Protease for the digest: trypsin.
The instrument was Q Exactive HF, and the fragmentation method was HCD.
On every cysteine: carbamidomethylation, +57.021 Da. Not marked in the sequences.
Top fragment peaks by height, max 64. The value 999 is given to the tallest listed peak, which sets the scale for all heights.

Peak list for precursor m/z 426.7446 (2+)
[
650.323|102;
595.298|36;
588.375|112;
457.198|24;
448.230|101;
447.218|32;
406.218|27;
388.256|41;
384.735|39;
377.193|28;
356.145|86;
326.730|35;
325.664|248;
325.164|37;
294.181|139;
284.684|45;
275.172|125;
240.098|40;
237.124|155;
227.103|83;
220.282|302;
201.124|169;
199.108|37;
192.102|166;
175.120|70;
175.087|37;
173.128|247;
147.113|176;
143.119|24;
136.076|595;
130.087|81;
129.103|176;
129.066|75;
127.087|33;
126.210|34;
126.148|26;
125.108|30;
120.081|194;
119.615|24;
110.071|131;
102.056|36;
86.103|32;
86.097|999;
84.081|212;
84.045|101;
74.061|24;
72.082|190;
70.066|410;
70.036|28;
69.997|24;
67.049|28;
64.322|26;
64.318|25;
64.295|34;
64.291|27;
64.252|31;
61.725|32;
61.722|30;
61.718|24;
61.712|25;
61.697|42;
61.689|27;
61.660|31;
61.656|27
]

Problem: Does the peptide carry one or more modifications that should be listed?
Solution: No.

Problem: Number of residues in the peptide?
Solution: Peptide length = 8 residues.

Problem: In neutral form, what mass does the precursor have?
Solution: Applying (m/z − 1.00728) × 2 yields 851.475 Da.

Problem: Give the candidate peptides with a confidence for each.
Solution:
1) YTSLLGAK	secure, 98%

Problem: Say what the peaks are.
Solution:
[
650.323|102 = unknown;
595.298|36 = unknown;
588.375|112 = y6;
457.198|24 = unknown;
448.230|101 = unknown;
447.218|32 = b4-H2O;
406.218|27 = unknown;
388.256|41 = y4;
384.735|39 = unknown;
377.193|28 = unknown;
356.145|86 = unknown;
326.730|35 = unknown;
325.664|248 = unknown;
325.164|37 = unknown;
294.181|139 = unknown;
284.684|45 = unknown;
275.172|125 = y3;
240.098|40 = unknown;
237.124|155 = a2;
227.103|83 = unknown;
220.282|302 = unknown;
201.124|169 = y2-NH3;
199.108|37 = unknown;
192.102|166 = unknown;
175.120|70 = unknown;
175.087|37 = unknown;
173.128|247 = unknown;
147.113|176 = y1;
143.119|24 = unknown;
136.076|595 = immonium Y;
130.087|81 = y1-NH3;
129.103|176 = y1-H2O;
129.066|75 = unknown;
127.087|33 = unknown;
126.210|34 = unknown;
126.148|26 = unknown;
125.108|30 = unknown;
120.081|194 = unknown;
119.615|24 = unknown;
110.071|131 = unknown;
102.056|36 = unknown;
86.103|32 = unknown;
86.097|999 = immonium L/I;
84.081|212 = immonium K-NH3;
84.045|101 = unknown;
74.061|24 = immonium T;
72.082|190 = unknown;
70.066|410 = unknown;
70.036|28 = unknown;
69.997|24 = unknown;
67.049|28 = unknown;
64.322|26 = unknown;
64.318|25 = unknown;
64.295|34 = unknown;
64.291|27 = unknown;
64.252|31 = unknown;
61.725|32 = unknown;
61.722|30 = unknown;
61.718|24 = unknown;
61.712|25 = unknown;
61.697|42 = unknown;
61.689|27 = unknown;
61.660|31 = unknown;
61.656|27 = unknown
]

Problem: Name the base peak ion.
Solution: That's immonium L/I at m/z 86.097, in other words the immonium ion of leucine or isoleucine.